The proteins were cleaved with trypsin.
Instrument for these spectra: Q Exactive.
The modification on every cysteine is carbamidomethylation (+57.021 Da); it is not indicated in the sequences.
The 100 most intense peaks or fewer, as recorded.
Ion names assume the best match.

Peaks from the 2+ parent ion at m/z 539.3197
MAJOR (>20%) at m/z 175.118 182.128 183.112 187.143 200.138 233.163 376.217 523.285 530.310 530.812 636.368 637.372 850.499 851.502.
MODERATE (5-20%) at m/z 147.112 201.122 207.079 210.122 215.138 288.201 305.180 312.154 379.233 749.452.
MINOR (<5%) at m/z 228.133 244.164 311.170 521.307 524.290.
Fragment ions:
| m/z | ion |
|---|---|
| 147.112 | y1 +K |
| 305.180 | y3 +GT |
| 376.217 | y4 +A |
| 523.285 | y5 +F |
| 636.368 | y6 +I |
| 749.452 | y7 +I |
| 850.499 | y8 +T |
| 228.133 | b2 +QV |
| 210.122 | b2-H2O |
| 311.170 | b3-H2O |
| 312.154 | b3-NH3 |
| 200.138 | a2 |
| 530.310 | prec-H2O 2+ |
| 183.112 | internal-VT-H2O |
| 187.143 | internal-TI-CO |
| 201.122 | internal-VT |
| 215.138 | internal-TI |
| 524.290 | y5 M+1 |
| 530.812 | prec-H2O 2+ M+1 |
| 637.372 | y6 M+1 |
| 851.502 | y8 M+1 |
Putative IDs:
  QVTIIFAGTK (confidence 0.99)
Mods: none; Molecular formula: C50H84N12O14; Monoisotopic mass: 1076.6230 Da; Mass error: +1.7 ppm; Share of listed intensity explained: 84%; Backbone bonds with an ion: 7 of 9; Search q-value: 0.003; Neutral mass: 1076.625 Da; Order not fixed by the main ion series: Q1-V2, G8-T9